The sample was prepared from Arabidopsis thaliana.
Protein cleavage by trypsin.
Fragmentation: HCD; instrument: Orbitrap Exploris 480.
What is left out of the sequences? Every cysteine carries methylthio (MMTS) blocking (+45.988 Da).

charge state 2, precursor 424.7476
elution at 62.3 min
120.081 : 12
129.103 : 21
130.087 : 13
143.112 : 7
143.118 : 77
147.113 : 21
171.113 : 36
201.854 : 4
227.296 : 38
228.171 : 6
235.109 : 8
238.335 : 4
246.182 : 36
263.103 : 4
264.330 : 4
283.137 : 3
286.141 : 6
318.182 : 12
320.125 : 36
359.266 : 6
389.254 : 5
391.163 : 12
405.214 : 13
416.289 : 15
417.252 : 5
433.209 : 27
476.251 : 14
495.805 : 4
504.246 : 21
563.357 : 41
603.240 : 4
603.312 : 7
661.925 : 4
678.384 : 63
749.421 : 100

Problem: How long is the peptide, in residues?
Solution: The peptide has 8 residues.

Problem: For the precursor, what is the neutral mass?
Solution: That works out to 847.481 Da: (m/z − 1.00728) × 2.

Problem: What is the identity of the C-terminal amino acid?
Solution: Lysine, symbol K.

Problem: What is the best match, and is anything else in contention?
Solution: VADFGLVK 99%

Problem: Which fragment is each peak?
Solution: 120.081: immonium F, 129.103: y1-H2O, 130.087: y1-NH3, 143.118: a2, 147.113: y1, 171.113: b2, 228.171: y2-H2O, 235.109: int(DF-CO), 246.182: y2, 263.103: int(DF), 286.141: b3, 318.182: int(FGL), 320.125: int(DFG), 359.266: y3, 391.163: int(ADFG), 405.214: a4, 416.289: y4, 417.252: int(FGLV), 433.209: b4, 563.357: y5, 603.312: b6, 678.384: y6, 749.421: y7